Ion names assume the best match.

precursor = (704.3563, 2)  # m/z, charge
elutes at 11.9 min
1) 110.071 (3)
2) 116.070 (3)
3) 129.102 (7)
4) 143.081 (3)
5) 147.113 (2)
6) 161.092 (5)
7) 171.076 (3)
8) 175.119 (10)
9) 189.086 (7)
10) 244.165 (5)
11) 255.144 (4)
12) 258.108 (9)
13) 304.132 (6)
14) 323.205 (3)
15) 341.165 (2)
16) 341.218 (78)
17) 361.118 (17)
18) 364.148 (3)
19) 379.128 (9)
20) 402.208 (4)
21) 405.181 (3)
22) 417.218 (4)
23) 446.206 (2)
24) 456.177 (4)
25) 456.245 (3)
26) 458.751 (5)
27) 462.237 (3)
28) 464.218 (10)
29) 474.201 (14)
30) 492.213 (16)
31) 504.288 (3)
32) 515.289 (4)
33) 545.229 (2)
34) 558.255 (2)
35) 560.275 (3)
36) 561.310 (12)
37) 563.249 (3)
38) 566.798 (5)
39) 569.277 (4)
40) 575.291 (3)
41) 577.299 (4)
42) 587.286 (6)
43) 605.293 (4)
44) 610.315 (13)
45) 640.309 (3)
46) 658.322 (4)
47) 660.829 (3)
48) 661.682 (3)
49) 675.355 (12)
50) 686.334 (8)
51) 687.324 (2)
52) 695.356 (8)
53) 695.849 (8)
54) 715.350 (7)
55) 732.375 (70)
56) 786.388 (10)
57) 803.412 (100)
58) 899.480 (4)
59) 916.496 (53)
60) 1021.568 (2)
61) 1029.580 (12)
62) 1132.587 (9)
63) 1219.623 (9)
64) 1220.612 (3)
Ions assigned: 175.119 -> y1, 504.288 -> y5, 561.310 -> y6, 675.355 -> y7, 732.375 -> y8, 803.412 -> y9, 402.208 -> y9(2+), 916.496 -> y10, 458.751 -> y10(2+), 1029.580 -> y11, 515.289 -> y11(2+), 1132.587 -> y12, 566.798 -> y12(2+), 1219.623 -> y13, 610.315 -> y13(2+), 189.086 -> b2, 379.128 -> b4, 492.213 -> b5, 605.293 -> b6, 786.388 -> y9-NH3, 171.076 -> b2-H2O, 258.108 -> b3-H2O, 361.118 -> b4-H2O, 474.201 -> b5-H2O, 587.286 -> b6-H2O, 658.322 -> b7-H2O, 715.350 -> b8-H2O, 161.092 -> a2, 464.218 -> a5, 577.299 -> a6, 304.132 -> int SCL, 405.181 -> int TSCL, 417.218 -> int SCLL
Best match: STSCLLAGNGGGSKR, 99%
Formula: C55H98N20O21S
Monoisotopic mass: 1406.6936 Da
Precursor error: +3.1 ppm
Cleavages seen: 10 of 14
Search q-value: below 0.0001
Species: Akkermansia muciniphila
Neutral mass: 1406.698 Da

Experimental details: The biological material was derived from Akkermansia muciniphila ATCC BAA-835. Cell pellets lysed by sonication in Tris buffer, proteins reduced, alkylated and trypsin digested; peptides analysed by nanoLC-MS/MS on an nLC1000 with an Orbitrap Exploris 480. Recorded for this sample: strain: MucT (ATCC BAA-835); material: cells; medium: basal medium; treatment: vehicle control; time: 12 h. The enzyme used for digestion was trypsin. Spectra were recorded on Orbitrap Exploris 480 using HCD fragmentation.